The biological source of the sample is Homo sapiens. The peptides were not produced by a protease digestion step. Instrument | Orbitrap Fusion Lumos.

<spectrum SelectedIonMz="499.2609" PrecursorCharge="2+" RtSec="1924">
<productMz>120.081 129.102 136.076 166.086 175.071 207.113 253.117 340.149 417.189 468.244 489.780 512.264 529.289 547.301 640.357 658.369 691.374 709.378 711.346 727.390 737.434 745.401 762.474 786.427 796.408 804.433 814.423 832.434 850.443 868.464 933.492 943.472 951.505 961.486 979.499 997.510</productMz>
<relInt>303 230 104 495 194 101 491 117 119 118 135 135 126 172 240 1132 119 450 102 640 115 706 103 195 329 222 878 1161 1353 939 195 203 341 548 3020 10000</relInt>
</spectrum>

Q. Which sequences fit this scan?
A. EMRLKSSF
Confidence in the match: very strong

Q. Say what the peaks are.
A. precursor (997.510), b7 (832.434), b5 (658.369), y7 (868.464), b7-H2O (814.423), b6 (745.401), b6-H2O (727.390), y1 (166.086), y2 (253.117), immonium F (120.081), b5-H2O (640.357), a7 (804.433), b4-H2O (512.264), b3 (417.189), y4 (468.244), y3 (340.149), y6 (737.434)

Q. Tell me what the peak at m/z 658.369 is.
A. At m/z 658.369: b5, corresponding to the first 5 residues (EMRLK), charge 1+.

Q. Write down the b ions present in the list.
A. b3, b5, b6 and b7.

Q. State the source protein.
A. HLA class I histocompatibility antigen protein P5 (HCP5, Q6MZN7), residues 18 to 25.